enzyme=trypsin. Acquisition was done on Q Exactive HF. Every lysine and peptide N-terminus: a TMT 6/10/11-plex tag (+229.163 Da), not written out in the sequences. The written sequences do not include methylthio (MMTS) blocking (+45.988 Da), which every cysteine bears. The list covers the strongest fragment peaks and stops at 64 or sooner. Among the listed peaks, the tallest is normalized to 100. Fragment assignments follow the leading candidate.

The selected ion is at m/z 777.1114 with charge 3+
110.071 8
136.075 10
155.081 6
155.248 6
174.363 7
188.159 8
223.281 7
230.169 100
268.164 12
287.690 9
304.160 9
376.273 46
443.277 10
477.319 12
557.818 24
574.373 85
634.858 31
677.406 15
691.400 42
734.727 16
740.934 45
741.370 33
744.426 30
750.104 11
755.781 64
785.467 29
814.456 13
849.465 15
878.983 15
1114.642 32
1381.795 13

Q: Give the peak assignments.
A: intact tag 230.169, y3 574.373, p-64^3 755.781, y1 376.273, b12^2 740.934, b11^2 691.400, b8 1114.642, b10^2 634.858, y5-64 785.467, b8^2 557.818, y5 849.465, b11 1381.795, b13^2 814.456, internal PGL 268.164, y2 477.319, y3^2 287.690, internal PG 155.081

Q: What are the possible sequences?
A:
1. SLRETVAQPGLVM(ox)QPTK	0.99

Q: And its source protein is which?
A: Protein TANC1 (Tanc1, Q6F6B3, Rattus norvegicus), residues 1503 to 1519.

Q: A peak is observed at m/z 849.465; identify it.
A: m/z 849.465 is assigned as y5, that is, the last 5 residues (MQPTK), charge 1+.

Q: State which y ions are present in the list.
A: y1, y2, y3 and y5.

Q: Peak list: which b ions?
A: b8, b10, b11, b12 and b13.